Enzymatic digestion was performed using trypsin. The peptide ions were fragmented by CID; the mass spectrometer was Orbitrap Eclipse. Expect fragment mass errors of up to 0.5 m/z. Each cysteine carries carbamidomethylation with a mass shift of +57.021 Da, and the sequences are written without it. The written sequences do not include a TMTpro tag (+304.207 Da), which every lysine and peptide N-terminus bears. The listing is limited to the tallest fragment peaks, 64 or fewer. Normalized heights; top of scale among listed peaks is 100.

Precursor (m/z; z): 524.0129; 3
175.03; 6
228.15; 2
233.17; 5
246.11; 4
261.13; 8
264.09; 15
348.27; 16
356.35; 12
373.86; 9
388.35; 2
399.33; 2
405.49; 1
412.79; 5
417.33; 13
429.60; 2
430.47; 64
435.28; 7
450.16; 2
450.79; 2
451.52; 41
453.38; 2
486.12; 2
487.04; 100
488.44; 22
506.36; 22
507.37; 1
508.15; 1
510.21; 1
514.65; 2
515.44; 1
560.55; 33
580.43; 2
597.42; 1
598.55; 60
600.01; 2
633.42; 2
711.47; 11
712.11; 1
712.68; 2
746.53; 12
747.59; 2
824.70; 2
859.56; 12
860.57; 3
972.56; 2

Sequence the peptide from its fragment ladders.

The 3+ precursor ion, m/z 524.0129, has neutral mass 1569.017 Da.

We read the y series from the C-terminus, starting from water plus a proton (19.018):
y1 451.52: +432.50 = K(+304.21)
y2 598.55: +147.03 = F
y3 711.47: +112.92 = L/I
The whole peptide (MH+) lies 858.55 above the last y ion, matching an open gap

b ladder (N-terminus first), start = proton (1.007):
b(n) 633.42: +632.41 = an open gap
b(n) 746.53: +113.11 = L/I
b(n) 859.56: +113.03 = L/I
b(n) 972.56: +113.00 = L/I
Step from the final b ion to the whole peptide (MH+ - H2O): 579.45 = possibly F + K(+304.21), or K(+304.21) + M(+15.99)

What the steps support is {632.41}LLLFK; they leave the rest open. Each L may be isoleucine.

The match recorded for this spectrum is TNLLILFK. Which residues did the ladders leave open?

The gap of 632.41 is (tmtpro)-TNL, calculated 632.382.
Its calculated mass is 1569.015 Da, and the precursor gives 1569.017.

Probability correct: 99%
Fragment assignments: 356.35 (y(3)(2+)), 373.86 (b(4)(2+)), 412.79 (y(4)(2+)), 430.47 (b(5)(2+)), 451.52 (y(1)), 487.04 (b(6)(2+)), 560.55 (b(7)(2+)), 598.55 (y(2)), 633.42 (b(3)), 711.47 (y(3)), 746.53 (b(4)), 747.59 (b(4) M+1), 859.56 (b(5)), 860.57 (b(5) M+1), 972.56 (b(6))